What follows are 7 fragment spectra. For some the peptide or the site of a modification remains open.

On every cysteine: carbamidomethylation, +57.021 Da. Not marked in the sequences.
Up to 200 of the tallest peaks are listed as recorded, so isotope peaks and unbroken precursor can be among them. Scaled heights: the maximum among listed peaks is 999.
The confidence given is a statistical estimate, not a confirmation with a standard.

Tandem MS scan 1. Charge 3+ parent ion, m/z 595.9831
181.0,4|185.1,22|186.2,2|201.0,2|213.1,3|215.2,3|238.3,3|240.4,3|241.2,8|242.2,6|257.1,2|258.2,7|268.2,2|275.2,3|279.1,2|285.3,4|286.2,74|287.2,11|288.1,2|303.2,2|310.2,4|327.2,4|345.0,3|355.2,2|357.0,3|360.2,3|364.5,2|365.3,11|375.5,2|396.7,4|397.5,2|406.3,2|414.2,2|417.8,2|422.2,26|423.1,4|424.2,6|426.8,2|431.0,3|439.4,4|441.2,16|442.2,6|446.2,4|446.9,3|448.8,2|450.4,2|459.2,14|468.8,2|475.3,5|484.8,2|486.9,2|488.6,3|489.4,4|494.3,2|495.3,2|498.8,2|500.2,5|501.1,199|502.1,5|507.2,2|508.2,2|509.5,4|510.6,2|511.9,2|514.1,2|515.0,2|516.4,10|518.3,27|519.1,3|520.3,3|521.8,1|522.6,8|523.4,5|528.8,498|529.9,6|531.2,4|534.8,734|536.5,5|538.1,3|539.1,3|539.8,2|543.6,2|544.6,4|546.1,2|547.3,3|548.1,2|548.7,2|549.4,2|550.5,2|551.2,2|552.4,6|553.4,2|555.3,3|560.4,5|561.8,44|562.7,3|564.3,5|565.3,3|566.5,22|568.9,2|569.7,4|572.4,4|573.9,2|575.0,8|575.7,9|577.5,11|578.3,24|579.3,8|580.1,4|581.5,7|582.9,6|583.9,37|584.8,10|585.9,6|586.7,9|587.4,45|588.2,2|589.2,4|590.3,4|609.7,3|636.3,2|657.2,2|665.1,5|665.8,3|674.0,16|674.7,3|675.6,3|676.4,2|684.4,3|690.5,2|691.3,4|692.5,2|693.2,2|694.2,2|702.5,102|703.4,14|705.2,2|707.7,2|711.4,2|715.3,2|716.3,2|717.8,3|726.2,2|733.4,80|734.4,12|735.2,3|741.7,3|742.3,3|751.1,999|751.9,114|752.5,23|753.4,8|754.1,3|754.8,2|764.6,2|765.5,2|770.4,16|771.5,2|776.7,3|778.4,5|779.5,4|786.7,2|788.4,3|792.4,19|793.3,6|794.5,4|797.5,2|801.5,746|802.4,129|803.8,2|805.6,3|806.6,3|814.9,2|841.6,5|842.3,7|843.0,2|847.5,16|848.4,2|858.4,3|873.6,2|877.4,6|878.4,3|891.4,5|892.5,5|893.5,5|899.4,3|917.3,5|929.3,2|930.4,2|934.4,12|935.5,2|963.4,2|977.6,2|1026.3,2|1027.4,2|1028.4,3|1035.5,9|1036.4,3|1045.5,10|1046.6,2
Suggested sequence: AITPGQDIVVTTDDGKR
Match probability: 90%
Assigned peaks: 702.5 -> y13^2+, 751.1 -> y14^2+, 501.1 -> y14^3+, 801.5 -> y15^2+, 534.8 -> y15^3+, 185.1 -> b2, 528.8 -> y15-H2O^3+, 422.2 -> b5-H2O, 733.4 -> b15-H2O^2+, 423.1 -> b5-H2O isotope

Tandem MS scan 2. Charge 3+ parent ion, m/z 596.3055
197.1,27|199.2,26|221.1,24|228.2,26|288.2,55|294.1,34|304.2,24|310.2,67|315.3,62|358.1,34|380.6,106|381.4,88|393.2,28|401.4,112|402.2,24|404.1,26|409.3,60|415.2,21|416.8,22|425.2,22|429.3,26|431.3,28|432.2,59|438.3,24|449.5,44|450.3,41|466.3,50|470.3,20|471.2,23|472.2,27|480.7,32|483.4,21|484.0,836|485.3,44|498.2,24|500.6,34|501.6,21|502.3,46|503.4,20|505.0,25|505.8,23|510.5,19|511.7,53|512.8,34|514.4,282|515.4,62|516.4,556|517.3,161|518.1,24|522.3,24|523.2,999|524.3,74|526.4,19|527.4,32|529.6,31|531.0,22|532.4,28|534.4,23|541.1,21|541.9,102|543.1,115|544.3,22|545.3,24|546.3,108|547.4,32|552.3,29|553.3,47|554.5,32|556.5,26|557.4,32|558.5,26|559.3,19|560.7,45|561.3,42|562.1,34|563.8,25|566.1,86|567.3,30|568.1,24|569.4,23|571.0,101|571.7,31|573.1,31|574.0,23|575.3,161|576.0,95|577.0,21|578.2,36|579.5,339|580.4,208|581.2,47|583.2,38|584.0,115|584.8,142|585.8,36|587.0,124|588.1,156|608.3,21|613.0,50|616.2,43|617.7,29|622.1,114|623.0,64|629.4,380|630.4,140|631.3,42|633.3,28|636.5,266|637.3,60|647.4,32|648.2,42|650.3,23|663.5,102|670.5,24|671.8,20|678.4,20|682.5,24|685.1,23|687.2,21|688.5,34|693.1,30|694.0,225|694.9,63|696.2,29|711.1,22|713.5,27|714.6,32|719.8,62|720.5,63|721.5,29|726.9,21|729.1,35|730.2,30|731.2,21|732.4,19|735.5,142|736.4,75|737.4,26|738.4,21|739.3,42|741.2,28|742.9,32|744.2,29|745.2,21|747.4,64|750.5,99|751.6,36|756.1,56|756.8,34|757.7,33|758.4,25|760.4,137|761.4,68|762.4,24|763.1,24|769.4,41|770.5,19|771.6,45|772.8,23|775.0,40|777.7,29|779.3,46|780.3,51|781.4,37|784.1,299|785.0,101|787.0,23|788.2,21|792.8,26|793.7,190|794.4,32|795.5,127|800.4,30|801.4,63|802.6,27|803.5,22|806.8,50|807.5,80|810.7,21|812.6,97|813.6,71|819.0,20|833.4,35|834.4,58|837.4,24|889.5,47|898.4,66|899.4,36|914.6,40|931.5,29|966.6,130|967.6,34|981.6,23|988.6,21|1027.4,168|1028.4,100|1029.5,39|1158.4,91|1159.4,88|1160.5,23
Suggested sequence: AIELSDPM(ox)ENAGAALIR
Match probability: 95%
Assigned peaks: 288.2 -> y2, 401.4 -> y3, 914.6 -> y9, 579.5 -> y11^2+, 514.4 -> b5, 629.4 -> b6, 694.0 -> b14^2+, 750.5 -> b15^2+, 571.0 -> y11-H2O^2+, 402.2 -> y3 isotope, 515.4 -> b5 isotope, 630.4 -> b6 isotope

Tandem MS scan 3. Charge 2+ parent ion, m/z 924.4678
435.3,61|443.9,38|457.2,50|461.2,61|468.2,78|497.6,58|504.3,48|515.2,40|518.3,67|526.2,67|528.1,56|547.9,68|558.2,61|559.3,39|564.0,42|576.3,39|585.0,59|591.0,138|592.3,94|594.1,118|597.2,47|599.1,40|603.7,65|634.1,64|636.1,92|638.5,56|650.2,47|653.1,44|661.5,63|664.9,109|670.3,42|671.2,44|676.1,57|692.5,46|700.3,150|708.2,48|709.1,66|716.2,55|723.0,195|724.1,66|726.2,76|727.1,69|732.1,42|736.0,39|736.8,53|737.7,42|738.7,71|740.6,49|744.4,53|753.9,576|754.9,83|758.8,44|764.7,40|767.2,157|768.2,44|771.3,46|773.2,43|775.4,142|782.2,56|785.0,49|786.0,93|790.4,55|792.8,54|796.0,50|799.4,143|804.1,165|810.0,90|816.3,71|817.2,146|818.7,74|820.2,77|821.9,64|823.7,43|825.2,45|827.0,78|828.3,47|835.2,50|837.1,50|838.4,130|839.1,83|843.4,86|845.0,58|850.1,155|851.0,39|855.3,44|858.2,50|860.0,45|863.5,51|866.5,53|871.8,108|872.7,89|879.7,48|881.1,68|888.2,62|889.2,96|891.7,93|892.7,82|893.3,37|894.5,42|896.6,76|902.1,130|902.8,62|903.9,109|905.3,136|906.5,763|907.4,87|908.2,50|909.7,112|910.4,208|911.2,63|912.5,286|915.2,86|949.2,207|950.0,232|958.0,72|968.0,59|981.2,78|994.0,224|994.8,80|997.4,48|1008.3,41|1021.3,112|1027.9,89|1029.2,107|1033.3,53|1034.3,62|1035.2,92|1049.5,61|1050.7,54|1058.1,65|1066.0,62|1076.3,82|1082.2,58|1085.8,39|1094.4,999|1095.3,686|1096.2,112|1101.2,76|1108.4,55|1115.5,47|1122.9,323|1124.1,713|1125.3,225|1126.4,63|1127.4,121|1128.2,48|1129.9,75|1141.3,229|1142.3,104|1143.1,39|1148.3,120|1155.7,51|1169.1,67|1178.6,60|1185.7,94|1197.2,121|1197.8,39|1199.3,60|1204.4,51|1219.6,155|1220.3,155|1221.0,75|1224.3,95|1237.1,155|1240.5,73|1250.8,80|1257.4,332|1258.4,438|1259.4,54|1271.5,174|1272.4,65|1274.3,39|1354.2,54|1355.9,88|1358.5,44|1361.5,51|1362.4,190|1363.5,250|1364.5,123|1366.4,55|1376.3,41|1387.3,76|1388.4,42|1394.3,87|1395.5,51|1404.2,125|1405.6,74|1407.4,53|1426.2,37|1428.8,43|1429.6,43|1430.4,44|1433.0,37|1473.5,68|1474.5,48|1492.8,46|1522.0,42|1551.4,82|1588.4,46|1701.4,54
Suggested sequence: DAAWFYPSPLPAASNIK
Match probability: 90%
Assigned peaks: 461.2 -> y4, 700.3 -> y7, 910.4 -> y9, 997.4 -> y10, 1094.4 -> y11, 1257.4 -> y12, 443.9 -> b4, 591.0 -> b5, 753.9 -> b6, 1035.2 -> b9, 1148.3 -> b10, 1076.3 -> y11-H2O, 726.2 -> a6, 915.2 -> parent-H2O^2+, 754.9 -> b6 isotope, 911.2 -> y9 isotope, 1095.3 -> y11 isotope

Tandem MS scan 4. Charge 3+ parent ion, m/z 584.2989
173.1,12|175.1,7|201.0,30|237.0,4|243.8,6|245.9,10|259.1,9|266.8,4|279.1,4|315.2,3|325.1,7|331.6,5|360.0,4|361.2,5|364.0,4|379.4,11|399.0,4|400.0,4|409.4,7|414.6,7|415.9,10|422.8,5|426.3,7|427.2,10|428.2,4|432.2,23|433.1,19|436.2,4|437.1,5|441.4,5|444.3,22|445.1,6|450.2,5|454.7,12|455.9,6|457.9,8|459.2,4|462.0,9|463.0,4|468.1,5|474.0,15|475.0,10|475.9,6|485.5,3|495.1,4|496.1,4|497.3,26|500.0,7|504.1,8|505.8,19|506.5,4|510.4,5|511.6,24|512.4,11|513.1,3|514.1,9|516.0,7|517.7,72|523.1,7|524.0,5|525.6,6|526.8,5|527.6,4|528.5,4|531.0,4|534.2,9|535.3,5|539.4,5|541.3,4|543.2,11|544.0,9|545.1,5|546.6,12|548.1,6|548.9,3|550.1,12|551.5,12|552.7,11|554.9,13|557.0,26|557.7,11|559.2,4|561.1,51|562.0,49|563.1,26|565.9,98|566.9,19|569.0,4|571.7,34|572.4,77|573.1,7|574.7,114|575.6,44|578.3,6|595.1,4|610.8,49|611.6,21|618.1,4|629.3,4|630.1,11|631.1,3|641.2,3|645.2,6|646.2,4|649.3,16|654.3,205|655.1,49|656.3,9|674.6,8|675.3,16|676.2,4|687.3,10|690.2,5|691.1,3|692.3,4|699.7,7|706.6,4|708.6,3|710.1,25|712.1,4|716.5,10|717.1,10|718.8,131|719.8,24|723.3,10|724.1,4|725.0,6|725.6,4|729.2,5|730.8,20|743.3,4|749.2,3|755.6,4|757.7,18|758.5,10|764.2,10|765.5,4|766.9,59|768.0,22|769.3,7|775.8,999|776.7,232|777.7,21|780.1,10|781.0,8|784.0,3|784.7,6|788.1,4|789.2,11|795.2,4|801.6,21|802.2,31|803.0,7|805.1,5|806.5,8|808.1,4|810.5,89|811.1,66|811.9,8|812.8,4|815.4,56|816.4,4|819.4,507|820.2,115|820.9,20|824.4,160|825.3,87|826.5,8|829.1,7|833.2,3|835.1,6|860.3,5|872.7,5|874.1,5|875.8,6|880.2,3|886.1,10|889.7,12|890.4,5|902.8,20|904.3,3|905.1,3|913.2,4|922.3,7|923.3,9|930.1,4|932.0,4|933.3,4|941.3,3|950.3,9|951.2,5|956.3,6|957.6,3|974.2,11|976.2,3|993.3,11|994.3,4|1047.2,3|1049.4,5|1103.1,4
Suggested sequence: LSNESVQASADSSSIKK
Match probability: 99%
Assigned peaks: 497.3 -> y10^2+, 610.8 -> y12^2+, 654.3 -> y13^2+, 718.8 -> y14^2+, 775.8 -> y15^2+, 517.7 -> y15^3+, 819.4 -> y16^2+, 201.0 -> b2, 444.3 -> b4, 766.9 -> y15-H2O^2+, 810.5 -> y16-H2O^2+

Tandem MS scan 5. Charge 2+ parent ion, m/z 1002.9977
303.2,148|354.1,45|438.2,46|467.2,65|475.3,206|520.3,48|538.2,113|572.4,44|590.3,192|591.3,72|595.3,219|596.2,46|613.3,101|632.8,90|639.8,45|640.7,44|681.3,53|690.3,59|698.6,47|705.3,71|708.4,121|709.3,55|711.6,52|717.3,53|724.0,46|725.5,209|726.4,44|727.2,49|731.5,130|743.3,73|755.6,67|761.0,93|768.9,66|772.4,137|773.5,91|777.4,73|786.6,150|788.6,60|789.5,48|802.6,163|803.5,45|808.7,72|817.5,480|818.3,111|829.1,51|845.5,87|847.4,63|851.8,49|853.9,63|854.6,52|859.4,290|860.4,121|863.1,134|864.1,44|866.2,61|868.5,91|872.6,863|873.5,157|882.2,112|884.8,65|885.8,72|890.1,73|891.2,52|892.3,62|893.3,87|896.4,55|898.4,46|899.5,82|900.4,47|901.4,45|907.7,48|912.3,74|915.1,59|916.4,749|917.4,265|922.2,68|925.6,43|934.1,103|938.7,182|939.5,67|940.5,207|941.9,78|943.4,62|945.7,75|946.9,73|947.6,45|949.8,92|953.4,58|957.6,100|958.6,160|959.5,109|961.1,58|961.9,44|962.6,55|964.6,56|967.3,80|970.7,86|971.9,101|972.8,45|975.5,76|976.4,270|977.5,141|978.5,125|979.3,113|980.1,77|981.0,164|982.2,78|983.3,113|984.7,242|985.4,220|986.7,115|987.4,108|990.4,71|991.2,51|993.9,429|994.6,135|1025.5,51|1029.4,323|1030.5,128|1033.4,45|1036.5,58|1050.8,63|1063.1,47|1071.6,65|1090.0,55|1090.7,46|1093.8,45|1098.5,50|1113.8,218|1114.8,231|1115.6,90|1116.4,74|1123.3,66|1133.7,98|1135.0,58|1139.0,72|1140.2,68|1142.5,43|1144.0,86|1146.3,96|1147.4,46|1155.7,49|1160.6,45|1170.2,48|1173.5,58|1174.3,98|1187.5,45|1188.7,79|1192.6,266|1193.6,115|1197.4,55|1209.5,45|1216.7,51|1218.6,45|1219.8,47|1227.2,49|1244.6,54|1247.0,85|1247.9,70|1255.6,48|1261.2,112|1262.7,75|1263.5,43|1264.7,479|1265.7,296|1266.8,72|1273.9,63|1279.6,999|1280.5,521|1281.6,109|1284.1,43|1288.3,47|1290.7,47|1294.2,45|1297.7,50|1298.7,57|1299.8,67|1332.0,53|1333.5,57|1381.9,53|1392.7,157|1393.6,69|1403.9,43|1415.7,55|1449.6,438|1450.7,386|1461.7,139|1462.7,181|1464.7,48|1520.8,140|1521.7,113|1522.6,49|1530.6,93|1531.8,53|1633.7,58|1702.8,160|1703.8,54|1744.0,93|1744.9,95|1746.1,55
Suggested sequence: ELELAGISYLGGPDDGDKR
Match probability: 99%
Assigned peaks: 303.2 -> y2, 475.3 -> y4, 590.3 -> y5, 705.3 -> y6, 859.4 -> y8, 916.4 -> y9, 1029.4 -> y10, 1192.6 -> y11, 1279.6 -> y12, 1392.7 -> y13, 1449.6 -> y14, 725.5 -> y14^2+, 1520.8 -> y15, 761.0 -> y15^2+, 1633.7 -> y16, 817.5 -> y16^2+, 882.2 -> y17^2+, 938.7 -> y18^2+, 613.3 -> b6, 976.4 -> b9, 1415.7 -> b14, 1530.6 -> b15, 1702.8 -> b17, 898.4 -> y9-H2O, 354.1 -> b3-H2O, 467.2 -> b4-H2O, 538.2 -> b5-H2O, 595.3 -> b6-H2O, 708.4 -> b7-H2O, 958.6 -> b9-H2O, 1071.6 -> b10-H2O, 993.9 -> parent-H2O^2+, 591.3 -> y5 isotope, 596.2 -> b6-H2O isotope, 709.3 -> b7-H2O isotope, 860.4 -> y8 isotope, 917.4 -> y9 isotope, 959.5 -> b9-H2O isotope, 977.5 -> b9 isotope, 1030.5 -> y10 isotope, 1193.6 -> y11 isotope, 1280.5 -> y12 isotope, 1393.6 -> y13 isotope, 1450.7 -> y14 isotope, 1521.7 -> y15 isotope, 1531.8 -> b15 isotope, 1703.8 -> b17 isotope

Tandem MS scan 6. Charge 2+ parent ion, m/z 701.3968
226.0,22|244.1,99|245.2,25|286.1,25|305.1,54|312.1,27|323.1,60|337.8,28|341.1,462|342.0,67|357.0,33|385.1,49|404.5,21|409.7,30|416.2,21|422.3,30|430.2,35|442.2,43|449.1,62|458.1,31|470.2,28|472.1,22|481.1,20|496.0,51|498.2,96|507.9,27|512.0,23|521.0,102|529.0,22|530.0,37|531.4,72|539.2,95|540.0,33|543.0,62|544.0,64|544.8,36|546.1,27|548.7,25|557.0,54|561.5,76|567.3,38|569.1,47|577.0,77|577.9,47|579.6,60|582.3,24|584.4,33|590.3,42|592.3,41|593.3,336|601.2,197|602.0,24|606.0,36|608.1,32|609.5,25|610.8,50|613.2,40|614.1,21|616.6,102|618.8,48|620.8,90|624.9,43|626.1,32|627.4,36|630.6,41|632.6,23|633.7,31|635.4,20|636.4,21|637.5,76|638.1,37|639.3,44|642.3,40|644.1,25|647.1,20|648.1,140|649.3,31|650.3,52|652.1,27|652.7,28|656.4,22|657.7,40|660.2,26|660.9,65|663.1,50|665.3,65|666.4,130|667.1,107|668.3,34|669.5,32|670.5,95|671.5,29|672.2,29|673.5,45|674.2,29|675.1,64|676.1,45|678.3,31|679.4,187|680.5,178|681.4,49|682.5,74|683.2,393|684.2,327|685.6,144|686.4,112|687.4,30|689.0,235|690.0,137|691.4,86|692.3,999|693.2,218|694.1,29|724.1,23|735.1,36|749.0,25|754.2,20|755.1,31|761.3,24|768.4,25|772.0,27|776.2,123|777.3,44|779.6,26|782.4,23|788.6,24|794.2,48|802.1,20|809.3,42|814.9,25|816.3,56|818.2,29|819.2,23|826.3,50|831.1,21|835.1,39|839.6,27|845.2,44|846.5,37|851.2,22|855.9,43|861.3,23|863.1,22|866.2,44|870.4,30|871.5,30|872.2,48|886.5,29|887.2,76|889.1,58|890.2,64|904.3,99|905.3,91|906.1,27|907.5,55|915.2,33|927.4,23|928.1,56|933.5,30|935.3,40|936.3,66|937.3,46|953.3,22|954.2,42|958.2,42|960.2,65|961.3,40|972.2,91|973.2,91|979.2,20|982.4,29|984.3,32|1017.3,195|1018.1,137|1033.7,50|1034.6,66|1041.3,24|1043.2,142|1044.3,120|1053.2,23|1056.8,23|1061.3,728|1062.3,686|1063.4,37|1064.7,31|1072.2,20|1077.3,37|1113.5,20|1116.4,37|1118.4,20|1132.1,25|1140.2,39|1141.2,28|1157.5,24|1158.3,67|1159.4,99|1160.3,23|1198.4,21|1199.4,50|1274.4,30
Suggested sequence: RLTSVFGGAATPPK
Match probability: 90%
Assigned peaks: 244.1 -> y2, 341.1 -> y3, 442.2 -> y4, 584.4 -> y6, 539.2 -> b5-H2O, 692.3 -> parent-H2O^2+, 540.0 -> b5-H2O isotope

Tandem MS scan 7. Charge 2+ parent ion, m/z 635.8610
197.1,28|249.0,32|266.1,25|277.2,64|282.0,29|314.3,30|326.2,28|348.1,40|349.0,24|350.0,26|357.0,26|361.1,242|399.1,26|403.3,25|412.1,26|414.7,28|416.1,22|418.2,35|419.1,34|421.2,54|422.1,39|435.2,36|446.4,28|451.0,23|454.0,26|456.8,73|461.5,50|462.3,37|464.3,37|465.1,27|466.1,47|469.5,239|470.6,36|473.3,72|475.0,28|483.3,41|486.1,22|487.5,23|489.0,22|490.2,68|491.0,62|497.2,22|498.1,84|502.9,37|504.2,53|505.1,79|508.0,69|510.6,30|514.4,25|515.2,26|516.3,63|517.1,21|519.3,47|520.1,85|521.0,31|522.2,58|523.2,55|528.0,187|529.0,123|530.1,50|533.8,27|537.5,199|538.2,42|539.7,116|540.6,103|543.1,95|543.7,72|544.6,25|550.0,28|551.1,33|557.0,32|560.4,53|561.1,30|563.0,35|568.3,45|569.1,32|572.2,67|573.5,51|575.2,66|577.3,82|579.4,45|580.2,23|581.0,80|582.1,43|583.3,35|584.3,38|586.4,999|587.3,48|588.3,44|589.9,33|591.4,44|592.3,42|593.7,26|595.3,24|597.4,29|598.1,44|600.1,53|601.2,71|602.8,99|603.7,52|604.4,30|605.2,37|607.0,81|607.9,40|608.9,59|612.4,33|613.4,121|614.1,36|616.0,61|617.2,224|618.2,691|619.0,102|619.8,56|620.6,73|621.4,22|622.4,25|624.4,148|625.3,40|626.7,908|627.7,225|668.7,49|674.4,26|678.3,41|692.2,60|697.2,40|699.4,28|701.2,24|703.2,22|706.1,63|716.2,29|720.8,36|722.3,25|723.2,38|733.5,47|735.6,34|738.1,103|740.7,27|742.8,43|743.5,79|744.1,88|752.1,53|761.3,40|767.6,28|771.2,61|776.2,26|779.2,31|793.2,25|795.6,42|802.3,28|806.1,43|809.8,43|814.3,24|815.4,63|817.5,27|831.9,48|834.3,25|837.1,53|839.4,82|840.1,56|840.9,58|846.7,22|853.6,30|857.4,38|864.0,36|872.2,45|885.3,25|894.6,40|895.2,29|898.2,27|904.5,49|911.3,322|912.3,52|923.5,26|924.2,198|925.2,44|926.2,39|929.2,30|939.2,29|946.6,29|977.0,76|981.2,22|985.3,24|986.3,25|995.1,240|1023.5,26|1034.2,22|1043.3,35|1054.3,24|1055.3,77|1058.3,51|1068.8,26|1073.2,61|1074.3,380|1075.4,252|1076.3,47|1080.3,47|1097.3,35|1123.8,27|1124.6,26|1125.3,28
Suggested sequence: VPPYERPALTK
Match probability: 80%
Assigned peaks: 361.1 -> y3, 1074.3 -> y9, 537.5 -> y9^2+, 586.4 -> y10^2+, 839.4 -> b7, 577.3 -> y10-H2O^2+, 626.7 -> parent-H2O^2+, 1075.4 -> y9 isotope

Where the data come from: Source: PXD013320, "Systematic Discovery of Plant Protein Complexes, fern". Sample organism: Ceratopteris richardii. The peptides come from proteins digested with trypsin. These spectra were measured on Orbitrap Fusion. Fragment tolerance: 0.5 m/z.